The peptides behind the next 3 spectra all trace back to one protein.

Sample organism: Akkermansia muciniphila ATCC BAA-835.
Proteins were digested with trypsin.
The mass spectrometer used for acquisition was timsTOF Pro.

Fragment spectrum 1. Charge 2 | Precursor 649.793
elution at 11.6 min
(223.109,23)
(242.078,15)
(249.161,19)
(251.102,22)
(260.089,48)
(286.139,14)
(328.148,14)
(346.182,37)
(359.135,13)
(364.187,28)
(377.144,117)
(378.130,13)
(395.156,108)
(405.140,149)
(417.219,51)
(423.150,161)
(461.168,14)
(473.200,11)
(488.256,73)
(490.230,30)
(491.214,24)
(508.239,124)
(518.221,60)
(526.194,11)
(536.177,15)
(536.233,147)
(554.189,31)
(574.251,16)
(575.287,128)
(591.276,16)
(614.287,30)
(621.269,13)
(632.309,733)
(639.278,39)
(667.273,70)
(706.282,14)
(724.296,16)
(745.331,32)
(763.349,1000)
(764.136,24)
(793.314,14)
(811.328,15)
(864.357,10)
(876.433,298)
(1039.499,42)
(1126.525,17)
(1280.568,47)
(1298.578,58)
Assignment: GDSYIMGSAANGR
Posterior probability: 99%
Labelled peaks:
ion	m/z
y3	346.182
y4	417.219
y5	488.256
y6	575.287
y7	632.309
y8	763.349
y9	876.433
y10	1039.499
y11	1126.525
b3	260.089
b4	423.150
b5	536.233
b6	667.273
b7	724.296
b8	811.328
y8-H2O	745.331
b3-H2O	242.078
b4-H2O	405.140
b5-H2O	518.221
b7-H2O	706.282
b8-H2O	793.314
b9-H2O	864.357
a4	395.156
a5	508.239
a6	639.278
precursor	1298.578
internal SY-CO	223.109
internal SY	251.102
internal SYI	364.187

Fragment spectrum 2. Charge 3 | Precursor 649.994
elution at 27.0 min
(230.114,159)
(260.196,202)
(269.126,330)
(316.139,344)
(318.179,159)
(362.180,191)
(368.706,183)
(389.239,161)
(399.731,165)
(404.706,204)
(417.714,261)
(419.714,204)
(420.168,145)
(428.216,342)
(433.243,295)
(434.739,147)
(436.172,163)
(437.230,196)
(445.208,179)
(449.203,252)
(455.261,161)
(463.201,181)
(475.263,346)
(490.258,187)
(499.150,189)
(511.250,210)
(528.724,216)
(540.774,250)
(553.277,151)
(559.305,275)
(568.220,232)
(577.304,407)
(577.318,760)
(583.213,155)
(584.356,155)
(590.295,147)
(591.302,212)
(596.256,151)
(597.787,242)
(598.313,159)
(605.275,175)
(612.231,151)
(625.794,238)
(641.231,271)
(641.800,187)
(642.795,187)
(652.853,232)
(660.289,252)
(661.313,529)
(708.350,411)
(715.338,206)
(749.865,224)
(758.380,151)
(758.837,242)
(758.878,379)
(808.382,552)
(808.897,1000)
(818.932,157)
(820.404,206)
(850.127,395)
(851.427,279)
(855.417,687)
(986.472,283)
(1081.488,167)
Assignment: AFITPYTGIEFMTSELK
Posterior probability: 99%
Labelled peaks:
ion	m/z
y2	260.196
y3	389.239
y5	577.318
y6	708.350
y7	855.417
y7 2+	428.216
y13 2+	758.380
y14 2+	808.897
b4	433.243
b8	851.427
y5-H2O	559.305
y13-NH3 2+	749.865
internal PYTGIE	661.313

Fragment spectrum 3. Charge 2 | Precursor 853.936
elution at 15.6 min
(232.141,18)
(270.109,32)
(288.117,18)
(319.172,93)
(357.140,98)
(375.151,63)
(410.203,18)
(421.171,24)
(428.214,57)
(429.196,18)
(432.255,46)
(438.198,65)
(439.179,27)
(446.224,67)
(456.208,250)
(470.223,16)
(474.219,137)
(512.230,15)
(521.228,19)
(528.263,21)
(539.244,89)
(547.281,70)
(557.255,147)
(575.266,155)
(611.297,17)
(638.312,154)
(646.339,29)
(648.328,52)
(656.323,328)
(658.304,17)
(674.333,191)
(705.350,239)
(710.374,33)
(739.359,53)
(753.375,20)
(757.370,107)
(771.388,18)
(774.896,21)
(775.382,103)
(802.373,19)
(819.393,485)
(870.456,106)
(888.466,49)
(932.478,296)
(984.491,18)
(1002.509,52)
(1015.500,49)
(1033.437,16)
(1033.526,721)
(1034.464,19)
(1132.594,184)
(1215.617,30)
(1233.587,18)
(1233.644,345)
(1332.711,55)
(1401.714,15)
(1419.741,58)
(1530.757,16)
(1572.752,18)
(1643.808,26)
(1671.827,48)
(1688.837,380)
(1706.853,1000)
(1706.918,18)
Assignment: GTESVTVTLNGTDISGR
Posterior probability: 90%
Labelled peaks:
ion	m/z
y2	232.141
y3	319.172
y4	432.255
y5	547.281
y6	648.328
y7	705.350
y8	819.393
y8 2+	410.203
y9	932.478
y10	1033.526
y11	1132.594
y12	1233.644
y13	1332.711
y14	1419.741
y14 2+	710.374
y15 2+	774.896
b3	288.117
b4	375.151
b5	474.219
b6	575.266
b7	674.333
b8	775.382
b9	888.466
b10	1002.509
y8-NH3	802.373
b3-H2O	270.109
b4-H2O	357.140
b5-H2O	456.208
b6-H2O	557.255
b7-H2O	656.323
b8-H2O	757.370
b9-H2O	870.456
b10-H2O	984.491
a5	446.224
a7	646.339
precursor	1706.853

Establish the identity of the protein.
Outer membrane autotransporter barrel domain protein (Amuc_0687, B2UPY9).

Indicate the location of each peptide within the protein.
GTESVTVTLNGTDISGR (614-630), GDSYIMGSAANGR (872-884), AFITPYTGIEFMTSELK (907-923).

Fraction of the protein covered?
The protein has 1044 residues and they cover 47 of them (5%).